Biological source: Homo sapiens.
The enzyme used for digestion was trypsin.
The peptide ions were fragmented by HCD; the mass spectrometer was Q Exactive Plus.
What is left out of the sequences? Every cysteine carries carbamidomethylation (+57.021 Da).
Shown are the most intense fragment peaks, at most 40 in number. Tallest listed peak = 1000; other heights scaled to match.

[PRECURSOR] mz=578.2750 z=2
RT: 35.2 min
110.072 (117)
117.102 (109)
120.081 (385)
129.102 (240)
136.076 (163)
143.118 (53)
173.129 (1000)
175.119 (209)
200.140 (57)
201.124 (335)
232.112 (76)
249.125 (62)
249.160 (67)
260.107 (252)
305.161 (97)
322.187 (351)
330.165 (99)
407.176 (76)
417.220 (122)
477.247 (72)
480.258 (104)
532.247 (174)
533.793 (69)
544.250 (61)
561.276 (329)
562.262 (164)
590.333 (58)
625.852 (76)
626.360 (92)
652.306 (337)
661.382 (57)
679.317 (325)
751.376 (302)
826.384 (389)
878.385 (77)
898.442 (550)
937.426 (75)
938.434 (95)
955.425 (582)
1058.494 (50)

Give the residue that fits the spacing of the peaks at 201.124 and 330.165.
Spacing 129.041 -> glutamate (E), residue mass 129.043.

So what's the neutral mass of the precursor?
1154.535 Da, i.e. (m/z − 1.00728) × 2.

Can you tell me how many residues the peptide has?
9 residues.

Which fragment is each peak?
120.081: F immonium, 173.129: a2, 175.119: y1, 201.124: b2, 330.165: b3, 417.220: y3, 532.247: y4, 679.317: y5, 826.384: y6, 955.425: y7

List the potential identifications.
1) SIEFFDQNR (very high, 99%)

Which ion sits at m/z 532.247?
Peak m/z 532.247 -> y4: the last 4 residues (DQNR), charge 1+.

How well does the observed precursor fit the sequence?
m/z (calc) = 578.2751; error = -0.2 ppm.